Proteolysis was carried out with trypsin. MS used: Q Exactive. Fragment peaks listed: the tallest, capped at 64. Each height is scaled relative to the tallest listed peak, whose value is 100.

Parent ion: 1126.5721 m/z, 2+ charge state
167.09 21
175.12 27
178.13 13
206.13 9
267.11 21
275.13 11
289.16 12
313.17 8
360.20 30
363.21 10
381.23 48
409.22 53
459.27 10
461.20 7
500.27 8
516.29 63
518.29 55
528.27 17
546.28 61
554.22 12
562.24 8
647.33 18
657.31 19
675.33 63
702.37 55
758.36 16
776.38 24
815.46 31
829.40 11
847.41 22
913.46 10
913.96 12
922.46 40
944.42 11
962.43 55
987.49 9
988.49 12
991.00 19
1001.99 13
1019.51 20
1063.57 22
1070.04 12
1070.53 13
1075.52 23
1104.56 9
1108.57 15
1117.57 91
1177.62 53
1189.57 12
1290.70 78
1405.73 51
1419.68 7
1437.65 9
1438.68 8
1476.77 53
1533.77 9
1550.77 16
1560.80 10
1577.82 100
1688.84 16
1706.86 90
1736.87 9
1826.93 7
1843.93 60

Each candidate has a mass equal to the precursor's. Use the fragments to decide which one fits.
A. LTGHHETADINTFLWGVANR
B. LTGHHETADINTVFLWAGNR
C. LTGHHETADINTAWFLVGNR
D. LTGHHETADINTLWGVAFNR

It's A: LTGHHETADINTFLWGVANR. Ion types: b and y; matched: 26 for A, 22 for B, 22 for C and 22 for D.

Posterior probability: 0.99
Peak assignments:
m/z 1577.82: y14
m/z 1117.57: parent-H2O++
m/z 1706.86: y15
m/z 1290.70: y11
m/z 675.33: b6
m/z 516.29: y5
m/z 546.28: b5
m/z 1843.93: y16
m/z 702.37: y6
m/z 518.29: a5
m/z 1177.62: y10
m/z 409.22: b4
m/z 1476.77: y13
m/z 1405.73: y12
m/z 381.23: a4
m/z 922.46: y16++
m/z 815.46: y7
m/z 360.20: y3
m/z 175.12: y1
m/z 776.38: b7
m/z 1075.52: b10
m/z 847.41: b8
m/z 1063.57: y9
m/z 267.11: internal HE
m/z 1019.51: y18++
m/z 657.31: b6-H2O
m/z 991.00: y17++
m/z 647.33: a6
m/z 528.27: b5-H2O
m/z 758.36: b7-H2O
m/z 1688.84: y15-H2O
m/z 1550.77: b14
m/z 913.96: y16-NH3++
m/z 289.16: y2
m/z 1189.57: b11
m/z 275.13: internal HH
m/z 944.42: b9-H2O
m/z 829.40: b8-H2O
m/z 1560.80: y14-NH3
m/z 459.27: y4
m/z 913.46: y16-H2O++
m/z 461.20: internal GHHE
m/z 1419.68: b13-H2O